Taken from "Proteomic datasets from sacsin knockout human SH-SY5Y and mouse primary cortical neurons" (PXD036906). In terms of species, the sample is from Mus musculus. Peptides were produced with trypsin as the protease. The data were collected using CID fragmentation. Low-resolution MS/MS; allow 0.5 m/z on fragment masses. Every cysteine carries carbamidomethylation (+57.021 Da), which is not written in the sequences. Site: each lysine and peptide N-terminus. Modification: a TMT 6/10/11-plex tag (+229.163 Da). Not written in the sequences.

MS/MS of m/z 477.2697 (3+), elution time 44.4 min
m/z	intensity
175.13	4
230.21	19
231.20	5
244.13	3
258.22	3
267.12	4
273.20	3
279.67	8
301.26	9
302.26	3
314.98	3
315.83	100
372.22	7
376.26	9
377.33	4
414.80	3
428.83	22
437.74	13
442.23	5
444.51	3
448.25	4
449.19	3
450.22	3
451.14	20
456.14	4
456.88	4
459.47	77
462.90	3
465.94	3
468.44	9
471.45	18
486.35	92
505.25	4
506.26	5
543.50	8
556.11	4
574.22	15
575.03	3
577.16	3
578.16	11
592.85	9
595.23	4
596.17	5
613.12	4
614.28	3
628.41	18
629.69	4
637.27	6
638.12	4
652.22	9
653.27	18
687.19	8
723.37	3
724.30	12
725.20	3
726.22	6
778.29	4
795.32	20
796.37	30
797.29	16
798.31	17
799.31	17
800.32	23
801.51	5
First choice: REDLLN(deam)NVAR
Posterior probability: 0.99
Chemical formula: C57[13C]4H105N18[15N]O20; Calculated monoisotopic mass: 1428.7888 Da; Organism: Mus musculus; Residues whose order the peaks leave open: R1-D3
Labelled peaks: 175.13 y1, 230.21 y4^2+, 315.83 b3^2+, 428.83 b5^2+, 459.47 y4, 471.45 parent-18^3+, 486.35 b6^2+, 543.50 b7^2+, 574.22 y5, 575.03 y5 13C, 592.85 b8^2+, 628.41 b9^2+, 687.19 y6, 800.32 y7, 801.51 y7 13C